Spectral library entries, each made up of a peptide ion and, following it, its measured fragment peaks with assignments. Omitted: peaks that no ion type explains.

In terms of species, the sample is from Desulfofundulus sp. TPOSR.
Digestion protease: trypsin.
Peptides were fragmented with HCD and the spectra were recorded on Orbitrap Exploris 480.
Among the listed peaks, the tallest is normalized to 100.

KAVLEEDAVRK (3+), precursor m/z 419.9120
mass=102.0553;height=100(immonium E) mass=129.1026;height=78(y1-H2O) mass=143.1186;height=42(internal AV-CO) mass=171.1133;height=31(internal AV) mass=183.1141;height=17(b2-NH3)
mass=237.1640;height=59(y4^2) mass=282.1812;height=20(b3-NH3) mass=294.6760;height=21(y5^2) mass=299.2079;height=21(b3) mass=303.2150;height=23(y2)
mass=350.1945;height=31(y6-H2O^2) mass=359.2001;height=14(y6^2) mass=395.2661;height=19(b4-NH3) mass=402.2837;height=44(y3) mass=412.2959;height=48(b4)
mass=414.2364;height=57(precursor-NH3^3) mass=414.7148;height=20(y7-H2O^2) mass=423.7219;height=16(y7^2) mass=473.3202;height=73(y4) mass=480.2628;height=41(y8^2)
mass=524.3110;height=19(b5-NH3) mass=529.7961;height=26(y9^2) mass=541.3354;height=41(b5) mass=565.3157;height=54(y10^2) mass=588.3478;height=97(y5)
mass=670.3857;height=12(b6) mass=699.3804;height=17(y6-H2O) mass=717.3900;height=74(y6) mass=785.4080;height=18(b7) mass=828.4281;height=19(y7-H2O)
mass=846.4353;height=59(y7) mass=959.5183;height=33(y8)
Probability correct: 99%

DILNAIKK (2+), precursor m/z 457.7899
mass=129.1027;height=11(y1-H2O) mass=130.0868;height=3(y1-NH3) mass=147.1133;height=7(y1) mass=186.0881;height=2(internal NA) mass=201.1241;height=100(a2)
mass=228.1351;height=3(internal LN) mass=229.1189;height=23(b2) mass=242.1868;height=3(internal IK) mass=257.1983;height=2(y2-H2O) mass=275.2086;height=11(y2)
mass=299.1726;height=15(internal LNA) mass=335.2205;height=1(y6-NH3^2) mass=342.2028;height=2(b3) mass=343.7330;height=7(y6^2) mass=388.2937;height=4(y3)
mass=400.2747;height=4(y7^2) mass=412.2571;height=4(internal ILNA) mass=449.2739;height=2(precursor-NH3^2) mass=510.2581;height=1(b5-NH3) mass=527.2848;height=5(b5)
mass=556.3472;height=3(y5-NH3) mass=573.3737;height=30(y5) mass=669.4325;height=5(y6-NH3) mass=686.4581;height=70(y6)
Probability correct: 99%

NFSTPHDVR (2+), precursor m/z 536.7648
mass=120.0812;height=28(immonium F) mass=175.1199;height=15(y1) mass=234.1246;height=87(a2) mass=245.0938;height=5(b2-NH3) mass=262.1195;height=34(b2)
mass=263.6423;height=6(y4^2) mass=274.1884;height=66(y2) mass=312.1681;height=18(y5^2) mass=331.1412;height=14(b3-H2O) mass=349.1535;height=5(b3)
mass=350.1485;height=8(internal PHD) mass=353.6875;height=5(y6-H2O^2) mass=362.6939;height=5(y6^2) mass=389.2157;height=8(y3) mass=432.1909;height=6(b4-H2O)
mass=479.7410;height=5(y8^2) mass=526.2744;height=7(y4) mass=606.3038;height=5(y5-NH3) mass=623.3281;height=94(y5) mass=724.3757;height=26(y6)
mass=793.3993;height=6(y7-H2O) mass=811.4089;height=100(y7)
Probability correct: 99%